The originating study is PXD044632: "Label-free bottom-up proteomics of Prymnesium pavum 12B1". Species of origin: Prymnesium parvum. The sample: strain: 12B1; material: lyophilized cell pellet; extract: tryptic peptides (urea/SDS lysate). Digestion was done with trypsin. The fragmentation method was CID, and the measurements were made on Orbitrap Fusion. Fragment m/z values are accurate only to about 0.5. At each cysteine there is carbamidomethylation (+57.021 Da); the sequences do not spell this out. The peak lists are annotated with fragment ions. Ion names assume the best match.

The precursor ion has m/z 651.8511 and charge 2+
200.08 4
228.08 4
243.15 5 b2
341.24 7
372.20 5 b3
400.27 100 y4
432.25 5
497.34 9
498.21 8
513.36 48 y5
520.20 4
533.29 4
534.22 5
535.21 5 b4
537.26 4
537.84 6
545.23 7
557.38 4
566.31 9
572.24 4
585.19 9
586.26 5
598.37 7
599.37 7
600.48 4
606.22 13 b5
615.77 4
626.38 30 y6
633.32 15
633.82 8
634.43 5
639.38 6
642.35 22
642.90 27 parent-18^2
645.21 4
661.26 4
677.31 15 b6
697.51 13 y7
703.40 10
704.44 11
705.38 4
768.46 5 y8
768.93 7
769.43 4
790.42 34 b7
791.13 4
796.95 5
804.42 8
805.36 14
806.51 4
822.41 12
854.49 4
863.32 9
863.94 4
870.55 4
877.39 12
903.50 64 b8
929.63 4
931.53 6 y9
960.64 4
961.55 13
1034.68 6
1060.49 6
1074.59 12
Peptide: IEEYAALIPAGR, secure
Formula: C59H95N15O18
Mass error: -7.9 ppm
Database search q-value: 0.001
Measured neutral mass: 1301.688 Da